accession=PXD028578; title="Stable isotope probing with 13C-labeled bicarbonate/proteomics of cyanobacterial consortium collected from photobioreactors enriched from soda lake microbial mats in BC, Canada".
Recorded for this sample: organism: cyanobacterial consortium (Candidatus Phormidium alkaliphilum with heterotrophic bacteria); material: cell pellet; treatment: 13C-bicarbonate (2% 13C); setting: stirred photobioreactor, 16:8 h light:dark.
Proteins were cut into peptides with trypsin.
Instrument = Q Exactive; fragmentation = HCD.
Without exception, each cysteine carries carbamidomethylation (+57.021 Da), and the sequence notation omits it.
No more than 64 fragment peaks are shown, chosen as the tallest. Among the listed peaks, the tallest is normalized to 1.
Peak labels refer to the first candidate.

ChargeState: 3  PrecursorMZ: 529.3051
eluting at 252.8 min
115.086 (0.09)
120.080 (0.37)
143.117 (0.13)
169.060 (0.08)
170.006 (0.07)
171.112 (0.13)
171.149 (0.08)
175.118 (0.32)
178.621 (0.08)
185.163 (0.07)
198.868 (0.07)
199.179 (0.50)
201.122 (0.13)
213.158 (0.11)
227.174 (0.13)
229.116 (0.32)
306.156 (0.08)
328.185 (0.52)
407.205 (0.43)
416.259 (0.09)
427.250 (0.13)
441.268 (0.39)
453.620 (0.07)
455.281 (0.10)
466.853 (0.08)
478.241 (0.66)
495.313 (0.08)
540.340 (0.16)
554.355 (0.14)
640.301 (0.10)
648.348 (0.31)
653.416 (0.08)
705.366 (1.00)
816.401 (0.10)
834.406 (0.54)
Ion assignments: 705.366: y(7); 478.241: y(4); 834.406: y(8); 328.185: internal-IVD; 199.179: a(2); 407.205: y(3); 441.268: b(4); 229.116: internal-DL; 175.118: y(1); 648.348: y(6); 554.355: b(5); 171.112: internal-GL; 201.122: internal-DL-CO; 143.117: internal-GL-CO; 427.250: internal-VDLV; 227.174: b(2); 213.158: internal-IV; 816.401: y(8)-H2O; 653.416: b(6); 306.156: y(2); 185.163: internal-IV-CO
Shortlist:
1. LIVDLVVEGGLATMR: secure
Modified residues: none; Molecular formula: C70H124N18O21S; Calculated monoisotopic mass: 1584.8909 Da; Error: +1.6 ppm; Intensity explained: 81%; Backbone bonds with an ion: 11 of 14; Precursor neutral mass: 1584.893 Da